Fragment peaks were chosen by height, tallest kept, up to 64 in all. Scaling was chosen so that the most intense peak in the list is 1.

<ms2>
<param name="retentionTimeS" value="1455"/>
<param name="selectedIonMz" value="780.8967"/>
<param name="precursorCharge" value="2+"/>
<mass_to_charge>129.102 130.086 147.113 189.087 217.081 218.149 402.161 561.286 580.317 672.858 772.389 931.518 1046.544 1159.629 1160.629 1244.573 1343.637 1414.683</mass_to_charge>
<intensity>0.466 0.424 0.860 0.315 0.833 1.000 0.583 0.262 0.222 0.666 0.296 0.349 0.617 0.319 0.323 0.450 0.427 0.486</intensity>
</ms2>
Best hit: SEGQIDTLRDEVAK
Confidence: 99%
Chemical formula: C64H109N19O26; Precursor mass error: -0.2 ppm; Cleavages seen: 8 of 13
Ions assigned:
- 129.102: y1-18
- 130.086: y1-17
- 147.113: y1
- 189.087: a2
- 217.081: b2
- 218.149: y2
- 402.161: b4
- 561.286: y5
- 580.317: y10(2+)
- 672.858: y12(2+)
- 772.389: precursor-17(2+)
- 931.518: y8
- 1046.544: y9
- 1159.629: y10
- 1160.629: y10+i
- 1244.573: b11
- 1343.637: b12
- 1414.683: b13

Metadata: The biological source of the sample is Escherichia coli. Proteolysis: trypsin. Measurements were performed with Orbitrap Astral as the instrument.